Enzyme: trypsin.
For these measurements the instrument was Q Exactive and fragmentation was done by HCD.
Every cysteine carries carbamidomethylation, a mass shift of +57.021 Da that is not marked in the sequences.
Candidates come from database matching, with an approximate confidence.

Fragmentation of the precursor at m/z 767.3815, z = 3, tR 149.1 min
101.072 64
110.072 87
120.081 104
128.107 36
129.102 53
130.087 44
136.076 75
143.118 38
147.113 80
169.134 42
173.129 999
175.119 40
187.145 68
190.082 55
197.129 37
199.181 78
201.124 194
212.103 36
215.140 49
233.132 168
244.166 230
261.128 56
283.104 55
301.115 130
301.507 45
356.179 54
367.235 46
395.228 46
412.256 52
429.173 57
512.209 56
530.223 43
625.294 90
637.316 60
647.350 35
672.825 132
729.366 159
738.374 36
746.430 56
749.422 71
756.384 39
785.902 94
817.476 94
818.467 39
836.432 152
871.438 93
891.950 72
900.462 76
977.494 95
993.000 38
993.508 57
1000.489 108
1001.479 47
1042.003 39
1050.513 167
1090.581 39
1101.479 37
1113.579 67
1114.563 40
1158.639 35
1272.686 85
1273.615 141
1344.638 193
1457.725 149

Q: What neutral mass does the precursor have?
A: 2299.123 Da, calculated as (m/z − 1.00728) × 3.

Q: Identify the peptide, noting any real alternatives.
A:
1. SIDGQQTIIACIESHQFQPK | 0.99

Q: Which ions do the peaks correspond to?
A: 147.113 y1 | 244.166 y2 | 647.350 y5 | 871.438 y7 | 1000.489 y8 | 1113.579 y9 | 1273.615 y10 | 1344.638 y11 | 672.825 y11++ | 1457.725 y12 | 729.366 y12++ | 785.902 y13++ | 836.432 y14++ | 900.462 y15++ | 993.000 y17++ | 1050.513 y18++ | 738.374 y19+++ | 201.124 b2 | 129.102 y1-H2O | 130.087 y1-NH3 | 891.950 y15-NH3++ | 1042.003 y18-NH3++ | 173.129 a2 | 187.145 int(TI-CO) | 197.129 int(TI-H2O) | 215.140 int(TI) | 301.115 int(DGQ) | 429.173 int(DGQQ) | 101.072 immonium Q | 110.072 immonium H | 120.081 immonium F | 993.508 y17++ M+1